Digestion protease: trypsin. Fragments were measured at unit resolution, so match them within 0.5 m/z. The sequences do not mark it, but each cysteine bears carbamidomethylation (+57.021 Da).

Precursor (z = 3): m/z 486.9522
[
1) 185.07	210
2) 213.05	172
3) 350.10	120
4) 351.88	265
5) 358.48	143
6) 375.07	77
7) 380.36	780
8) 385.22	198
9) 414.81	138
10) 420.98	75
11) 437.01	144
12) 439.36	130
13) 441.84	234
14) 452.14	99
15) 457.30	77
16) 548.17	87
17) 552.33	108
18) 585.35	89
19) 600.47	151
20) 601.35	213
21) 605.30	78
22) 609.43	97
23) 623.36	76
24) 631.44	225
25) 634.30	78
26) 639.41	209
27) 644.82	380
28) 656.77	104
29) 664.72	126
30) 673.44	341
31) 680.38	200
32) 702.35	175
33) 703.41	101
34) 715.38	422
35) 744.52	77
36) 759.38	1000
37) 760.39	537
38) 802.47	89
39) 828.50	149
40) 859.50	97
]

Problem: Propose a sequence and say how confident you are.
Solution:
1) IKNFQINNQIVK (0.99)

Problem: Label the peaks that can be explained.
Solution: 601.35 is y5 | 715.38 is y6 | 358.48 is y6^2+ | 828.50 is y7 | 414.81 is y7^2+ | 552.33 is y9^2+ | 609.43 is y10^2+ | 673.44 is y11^2+ | 631.44 is b5 | 744.52 is b6 | 656.77 is b11^2+ | 420.98 is b7-H2O^2+

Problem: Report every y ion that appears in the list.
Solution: y5, y6, y7, y9, y10 and y11.

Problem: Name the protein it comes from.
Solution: Palmitoyltransferase ZDHHC9 (Zdhhc9, P59268, Mus musculus), residues 126 to 137; the same sequence is also encoded elsewhere (other genes: 2).

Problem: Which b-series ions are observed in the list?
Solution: b5, b6 and b11.

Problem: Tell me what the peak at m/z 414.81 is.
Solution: m/z 414.81, ion y7^2+, the last 7 residues (INNQIVK), charge 2+.